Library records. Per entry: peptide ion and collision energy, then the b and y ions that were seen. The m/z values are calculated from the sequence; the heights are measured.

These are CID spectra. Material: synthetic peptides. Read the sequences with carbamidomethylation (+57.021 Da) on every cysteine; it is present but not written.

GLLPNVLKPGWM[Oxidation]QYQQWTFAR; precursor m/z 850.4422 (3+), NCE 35
393.224=2 y3
494.272=5 y4
594.361=7 b6
680.352=7 y5
707.445=7 b7
725.897=2 b13²⁺
807.429=2 b14²⁺
808.410=7 y6
809.367=2 y12²⁺
835.540=10 b8
857.893=12 y13²⁺
921.941=20 y14²⁺
935.488=2 b16²⁺
936.469=7 y7
978.483=32 y15²⁺
1028.017=2 y16²⁺
1028.527=5 b17²⁺
1085.039=2 y17²⁺
1099.532=5 y8
1133.565=100 y18²⁺
1227.591=2 y9

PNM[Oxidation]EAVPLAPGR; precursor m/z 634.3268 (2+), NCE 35
212.103=2 b2
329.193=22 y3
359.138=4 b3
400.230=8 y4
488.181=9 b4
513.314=1 y5
528.779=1 y10²⁺
559.218=12 b5
610.367=100 y6
658.286=31 b6
709.436=14 y7
780.473=9 y8
868.423=5 b8
909.515=6 y9
939.460=18 b9
1056.551=6 y10

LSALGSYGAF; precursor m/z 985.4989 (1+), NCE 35
442.266=4 b5
457.208=10 y4
529.298=6 b6
544.240=13 y5
601.262=24 y6
692.361=33 b7
714.346=48 y7
749.383=16 b8
785.383=49 y8
820.420=100 b9
872.415=4 y9

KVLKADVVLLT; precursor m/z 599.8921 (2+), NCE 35
233.150=4 y2
328.211=2 b6²⁺
341.255=6 b3
427.279=3 b8²⁺
469.350=14 b4
483.821=26 b9²⁺
540.387=100 b5
655.414=2 b6
730.435=2 y7
754.482=5 b7
853.551=12 b8
966.635=21 b9
971.614=2 y9
1070.682=3 y10
1079.719=2 b10

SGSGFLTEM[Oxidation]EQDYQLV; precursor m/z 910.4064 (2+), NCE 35
359.229=22 y3
436.183=11 b5
549.267=44 b6
650.314=22 b7
765.378=11 y6
779.357=33 b8
894.420=11 y7
926.392=22 b9
1041.456=67 y8
1055.435=22 b10
1170.498=22 y9
1183.494=56 b11
1271.546=56 y10
1298.521=56 b12
1384.630=11 y11
1461.584=67 b13
1589.642=100 b14

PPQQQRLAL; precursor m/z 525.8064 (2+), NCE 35
195.113=2 b2
203.139=2 y2
323.171=3 b3
368.198=17 b6²⁺
424.741=10 b7²⁺
428.754=3 y7²⁺
451.230=4 b4
460.259=39 b8²⁺
472.324=6 y4
477.280=100 y8²⁺
579.289=2 b5
600.383=10 y5
728.441=22 y6
735.390=1 b6
856.500=13 y7
953.553=20 y8

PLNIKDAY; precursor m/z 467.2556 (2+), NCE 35
182.081=16 y1
211.144=27 b2
253.118=7 y2
325.187=18 b3
341.200=3 b6²⁺
368.145=5 y3
376.719=20 b7²⁺
438.271=11 b4
496.240=16 y4
566.366=5 b5
609.324=17 y5
681.393=6 b6
723.367=100 y6
752.430=19 b7
836.451=17 y7

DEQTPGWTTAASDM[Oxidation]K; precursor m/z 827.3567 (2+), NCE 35
294.148=3 y2
373.135=4 b3
409.175=2 y3
474.183=27 b4
496.207=10 y4
567.244=10 y5
590.769=8 y11²⁺
638.281=7 y6
641.293=6 y12²⁺
705.322=6 y13²⁺
739.329=9 y7
769.843=2 y14²⁺
814.337=9 b7
840.377=22 y8
915.384=4 b8
1016.432=3 b9
1026.456=3 y9
1083.478=4 y10
1087.469=5 b10
1158.506=7 b11
1180.530=100 y11
1245.538=2 b12
1281.578=12 y12
1360.565=3 b13

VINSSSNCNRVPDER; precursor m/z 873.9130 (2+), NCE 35
304.162=51 y2
516.241=9 y4
580.267=3 y9²⁺
615.310=4 y5
667.299=2 y11²⁺
702.342=2 b7
710.815=2 y12²⁺
767.837=4 y13²⁺
771.411=1 y6
824.379=4 y14²⁺
1132.516=3 b10
1231.585=10 b11
1328.638=4 b12
1443.665=100 b13
1572.707=6 b14